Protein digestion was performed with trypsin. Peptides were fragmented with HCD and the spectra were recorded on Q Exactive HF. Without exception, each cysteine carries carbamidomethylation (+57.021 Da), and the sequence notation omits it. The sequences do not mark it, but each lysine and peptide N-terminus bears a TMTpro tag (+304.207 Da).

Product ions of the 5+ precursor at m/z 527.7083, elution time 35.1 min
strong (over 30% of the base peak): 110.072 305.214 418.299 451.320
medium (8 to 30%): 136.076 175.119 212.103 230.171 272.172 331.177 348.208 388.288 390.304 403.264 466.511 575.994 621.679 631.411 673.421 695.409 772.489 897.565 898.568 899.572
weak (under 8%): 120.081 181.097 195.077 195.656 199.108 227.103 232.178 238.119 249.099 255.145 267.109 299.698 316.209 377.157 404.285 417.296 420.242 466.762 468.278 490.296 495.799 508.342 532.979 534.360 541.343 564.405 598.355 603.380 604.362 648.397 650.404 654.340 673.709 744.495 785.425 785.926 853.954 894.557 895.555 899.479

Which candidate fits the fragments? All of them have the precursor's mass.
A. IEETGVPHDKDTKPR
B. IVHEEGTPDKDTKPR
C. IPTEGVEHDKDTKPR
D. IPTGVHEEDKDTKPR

Option D.

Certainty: 99%
Peak identities: 175.119 -> y1, 272.172 -> y2, 403.264 -> y4++, 532.979 -> y8+++, 575.994 -> y9+++, 621.679 -> y10+++, 673.709 -> y12+++, 418.299 -> b1, 673.421 -> b4, 772.489 -> b5, 255.145 -> y2-NH3, 390.304 -> a1, 744.495 -> a5, 181.097 -> PT-H2O internal, 199.108 -> PT internal, 249.099 -> HE-H2O internal, 267.109 -> HE internal, 534.360 -> TK internal, 631.411 -> TKP internal, 110.072 -> H immonium, 305.214 -> whole tag